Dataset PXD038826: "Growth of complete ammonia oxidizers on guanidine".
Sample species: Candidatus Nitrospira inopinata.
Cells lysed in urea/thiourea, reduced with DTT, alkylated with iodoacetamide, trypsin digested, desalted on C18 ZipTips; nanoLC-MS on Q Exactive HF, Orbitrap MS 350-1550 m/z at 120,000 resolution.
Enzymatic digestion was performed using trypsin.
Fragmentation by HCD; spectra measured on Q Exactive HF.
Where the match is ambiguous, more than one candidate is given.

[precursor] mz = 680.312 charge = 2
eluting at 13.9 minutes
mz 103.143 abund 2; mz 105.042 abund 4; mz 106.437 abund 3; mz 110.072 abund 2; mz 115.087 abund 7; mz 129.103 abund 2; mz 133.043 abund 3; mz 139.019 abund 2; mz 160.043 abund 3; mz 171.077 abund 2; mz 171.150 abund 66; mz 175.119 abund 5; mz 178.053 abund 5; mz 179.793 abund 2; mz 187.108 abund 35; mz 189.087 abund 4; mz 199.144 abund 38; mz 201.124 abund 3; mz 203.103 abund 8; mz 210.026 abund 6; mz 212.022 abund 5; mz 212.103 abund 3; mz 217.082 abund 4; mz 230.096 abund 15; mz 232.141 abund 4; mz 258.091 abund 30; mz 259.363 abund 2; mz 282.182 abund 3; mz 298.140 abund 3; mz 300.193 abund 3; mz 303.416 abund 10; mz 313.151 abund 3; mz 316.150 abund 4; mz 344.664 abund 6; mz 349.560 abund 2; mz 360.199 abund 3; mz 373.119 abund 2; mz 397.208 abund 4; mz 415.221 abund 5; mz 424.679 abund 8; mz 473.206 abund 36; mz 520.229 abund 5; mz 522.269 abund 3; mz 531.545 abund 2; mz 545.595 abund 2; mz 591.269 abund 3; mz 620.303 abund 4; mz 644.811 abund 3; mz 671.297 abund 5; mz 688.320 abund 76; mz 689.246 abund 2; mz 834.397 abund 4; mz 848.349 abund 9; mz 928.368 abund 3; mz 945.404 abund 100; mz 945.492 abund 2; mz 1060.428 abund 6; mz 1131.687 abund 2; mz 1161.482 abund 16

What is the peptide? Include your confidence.
1) VVTDPC(cam)PAC(cam)QGR [99%]

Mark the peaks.
- 133.043: immonium C(cam)
- 171.150: a2+
- 175.119: y1+
- 189.087: int. TD-CO
- 199.144: b2+
- 201.124: int. VT
- 217.082: int. TD
- 230.096: int. PC(cam)-CO
- 232.141: y2+
- 258.091: int. PC(cam)
- 282.182: b3-H2O+
- 298.140: int. VTD-H2O
- 300.193: b3+
- 316.150: int. VTD
- 344.664: y6++
- 360.199: y3+
- 373.119: int. DPC(cam)
- 397.208: b4-H2O+
- 415.221: b4+
- 424.679: y7++
- 473.206: y8++
- 520.229: y4+
- 591.269: y5+
- 688.320: y6+
- 848.349: y7+
- 928.368: y8-NH3+
- 945.404: y8+
- 1060.428: y9+
- 1161.482: y10+

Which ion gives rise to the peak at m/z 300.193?
It is b3+ at m/z 300.193: the first 3 residues (VVT), charge 1+.

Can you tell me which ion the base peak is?
m/z 945.404 = y8+; the last 8 residues (PCPACQGR), charge 1+.